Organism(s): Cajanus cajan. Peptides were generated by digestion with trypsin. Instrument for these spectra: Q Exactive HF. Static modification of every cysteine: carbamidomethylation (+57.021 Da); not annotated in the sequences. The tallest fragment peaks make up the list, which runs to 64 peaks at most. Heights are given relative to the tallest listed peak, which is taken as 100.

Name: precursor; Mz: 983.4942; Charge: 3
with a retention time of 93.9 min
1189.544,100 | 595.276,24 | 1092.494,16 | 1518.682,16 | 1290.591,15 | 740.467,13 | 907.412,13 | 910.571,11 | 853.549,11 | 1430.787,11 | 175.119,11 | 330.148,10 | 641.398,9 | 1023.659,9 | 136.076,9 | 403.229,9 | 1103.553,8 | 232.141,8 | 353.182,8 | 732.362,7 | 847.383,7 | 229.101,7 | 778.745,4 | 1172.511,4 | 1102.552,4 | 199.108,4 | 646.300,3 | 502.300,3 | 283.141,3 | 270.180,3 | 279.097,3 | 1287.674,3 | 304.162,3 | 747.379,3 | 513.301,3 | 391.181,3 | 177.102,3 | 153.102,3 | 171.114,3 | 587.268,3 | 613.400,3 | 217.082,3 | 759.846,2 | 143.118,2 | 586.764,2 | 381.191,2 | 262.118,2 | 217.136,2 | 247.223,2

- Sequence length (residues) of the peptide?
  The peptide has 26 residues.

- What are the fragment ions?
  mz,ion
136.08,Imm-Y
143.12,IG-CO internal
171.11,IG internal
175.12,y1
199.11,TP internal
229.10,PM internal
270.18,VIG internal
279.10,YD internal
283.14,PGQ internal
304.16,y2
330.15,PMT internal
403.23,y3
502.30,y4
586.76,y10-NH3²⁺
587.27,y10-NH3²⁺ 13C
595.28,y10²⁺
613.40,a6
641.40,b6
740.47,b7
747.38,y6
759.85,y13²⁺
853.55,b8
907.41,y7
910.57,b9
1023.66,b10
1092.49,y9
1172.51,y10-NH3
1189.54,y10
1290.59,y11
1430.79,b13
1518.68,y13

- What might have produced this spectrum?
  1. KTNLALVIGIYDEPMTPGQCNMVVER (prob. 99%)

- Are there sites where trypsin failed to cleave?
  The peptide has 1, after K1.